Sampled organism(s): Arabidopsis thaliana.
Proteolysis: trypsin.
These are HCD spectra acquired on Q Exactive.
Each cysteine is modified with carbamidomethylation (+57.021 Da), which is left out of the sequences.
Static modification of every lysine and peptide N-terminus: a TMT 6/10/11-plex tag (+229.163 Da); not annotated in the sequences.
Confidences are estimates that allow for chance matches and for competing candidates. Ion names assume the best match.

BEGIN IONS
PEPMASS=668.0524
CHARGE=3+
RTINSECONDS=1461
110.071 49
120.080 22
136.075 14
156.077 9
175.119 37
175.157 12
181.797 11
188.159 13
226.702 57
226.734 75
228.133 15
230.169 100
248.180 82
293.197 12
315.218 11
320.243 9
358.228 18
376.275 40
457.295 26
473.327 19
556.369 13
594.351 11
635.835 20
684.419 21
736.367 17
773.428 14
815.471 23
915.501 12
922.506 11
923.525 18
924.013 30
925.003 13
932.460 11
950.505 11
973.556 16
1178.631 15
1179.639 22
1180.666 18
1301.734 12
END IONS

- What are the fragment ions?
  376.28: y1
473.33: y2
315.22: y3++
973.56: y7
594.35: y9++
773.43: y12++
358.23: b1
457.30: b2
556.37: b3
684.42: b4
815.47: b5
230.17: tag ion

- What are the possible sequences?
  QVVQMLTGSAERPK
Match probability: 99%
Competing matches: none in contention

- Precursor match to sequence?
  -4.6 ppm, based on a calculated m/z of 668.0555.

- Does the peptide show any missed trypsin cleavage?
  None present.